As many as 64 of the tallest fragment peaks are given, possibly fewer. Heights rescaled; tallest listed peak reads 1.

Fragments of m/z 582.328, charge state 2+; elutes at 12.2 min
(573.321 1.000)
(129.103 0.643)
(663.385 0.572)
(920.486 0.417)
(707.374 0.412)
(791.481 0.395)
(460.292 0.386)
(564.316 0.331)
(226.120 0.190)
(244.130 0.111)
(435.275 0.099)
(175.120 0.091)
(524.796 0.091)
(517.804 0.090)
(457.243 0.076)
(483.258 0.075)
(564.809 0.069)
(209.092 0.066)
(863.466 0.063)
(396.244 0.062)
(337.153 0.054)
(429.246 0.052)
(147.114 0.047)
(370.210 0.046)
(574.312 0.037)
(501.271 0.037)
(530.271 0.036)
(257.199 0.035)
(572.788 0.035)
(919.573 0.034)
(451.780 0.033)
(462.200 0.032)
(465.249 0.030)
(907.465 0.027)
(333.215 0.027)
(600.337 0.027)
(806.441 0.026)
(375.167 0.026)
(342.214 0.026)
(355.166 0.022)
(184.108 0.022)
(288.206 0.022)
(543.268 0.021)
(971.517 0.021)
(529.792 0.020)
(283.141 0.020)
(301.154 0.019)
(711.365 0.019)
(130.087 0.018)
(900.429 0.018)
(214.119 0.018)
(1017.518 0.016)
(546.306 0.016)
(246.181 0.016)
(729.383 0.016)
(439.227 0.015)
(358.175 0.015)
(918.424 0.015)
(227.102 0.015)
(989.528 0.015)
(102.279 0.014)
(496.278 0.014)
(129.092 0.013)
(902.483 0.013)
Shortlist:
1) EDKKVEFIR (near certain)
Mods: none
Elemental formula: C52H86N14O16
Theoretical neutral mass: 1162.6346 Da
Cleavages seen: 8 of 8
From protein: Outer membrane protein OmpH, putative (DVU_2370, Q729I1)
Organism: Nitratidesulfovibrio vulgaris
Ions assigned: [(175.120, "y1"), (288.206, "y2"), (435.275, "y3"), (564.316, "y4"), (663.385, "y5"), (791.481, "y6"), (396.244, "y6(2+)"), (919.573, "y7"), (460.292, "y7(2+)"), (517.804, "y8(2+)"), (501.271, "b4"), (600.337, "b5"), (729.383, "b6"), (989.528, "b8"), (546.306, "y4-18"), (451.780, "y7-17(2+)"), (355.166, "b3-18"), (483.258, "b4-18"), (711.365, "b6-18"), (971.517, "b8-18"), (573.321, "parent-18(2+)"), (257.199, "int KK")]
Looks chimeric with: DKGGVPNYSVK (2+, m/z 582.31): y1 147.114, b2 244.130, y2 246.181, b3 301.154, y3 333.215, b4 358.175, b5 457.243, y4 496.278, y6 707.374, y7 806.441, y8 863.466, y9 920.486

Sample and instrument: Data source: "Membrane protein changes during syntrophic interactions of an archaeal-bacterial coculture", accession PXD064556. The study's record names Nitratidesulfovibrio vulgaris str. Hildenborough and Methanococcus maripaludis S2. Experimental condition: material: whole cells; medium: CCMA medium, anaerobic, 37 °C; time: stationary phase. Peptides were produced with trypsin as the protease. The instrument was Orbitrap Exploris 480, and the fragmentation method was HCD.